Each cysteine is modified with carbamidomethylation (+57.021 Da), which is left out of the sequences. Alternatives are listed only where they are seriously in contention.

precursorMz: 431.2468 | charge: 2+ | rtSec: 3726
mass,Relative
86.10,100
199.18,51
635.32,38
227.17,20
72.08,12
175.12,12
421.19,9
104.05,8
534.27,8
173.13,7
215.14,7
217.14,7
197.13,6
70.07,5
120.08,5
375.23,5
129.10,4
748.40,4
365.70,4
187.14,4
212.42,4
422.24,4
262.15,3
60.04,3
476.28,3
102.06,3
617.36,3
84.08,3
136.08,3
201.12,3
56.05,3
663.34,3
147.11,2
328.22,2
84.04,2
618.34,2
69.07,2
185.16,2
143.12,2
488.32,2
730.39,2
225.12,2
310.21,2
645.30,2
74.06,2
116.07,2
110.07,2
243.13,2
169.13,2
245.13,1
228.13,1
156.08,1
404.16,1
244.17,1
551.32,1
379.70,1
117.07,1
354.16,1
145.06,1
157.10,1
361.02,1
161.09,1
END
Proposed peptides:
  ILTIMDR, probability 0.95
Molecular formula: C37H68N10O11S | Bond coverage: 5 of 6 | Taxon: Cryptococcus neoformans | Measured neutral mass: 860.479 Da
Labelled peaks: y1 = 175.12, y3 = 421.19, y4 = 534.27, y5 = 635.32, y6 = 748.40, b2 = 227.17, b3 = 328.22, y3-NH3 = 404.16, y6-H2O = 730.39, y6-H2O²⁺ = 365.70, b3-H2O = 310.21, a2 = 199.18, parent-H2O²⁺ = 422.24, internal LT-CO = 187.14, internal LT-H2O = 197.13, internal LT = 215.14, internal IM-CO = 217.14, internal IM = 245.13, imm(T) = 74.06, imm(L/I) = 86.10, imm(M) = 104.05

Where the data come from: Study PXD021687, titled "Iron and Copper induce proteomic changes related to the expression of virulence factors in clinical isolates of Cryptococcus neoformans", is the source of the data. Derived from Cryptococcus neoformans VNI. Sample conditions: strain: clinical isolate 2807 (VNI); material: cytoplasmic protein extract of yeast cells; medium: minimal medium. The protease here was trypsin. These spectra were measured on Q Exactive HF.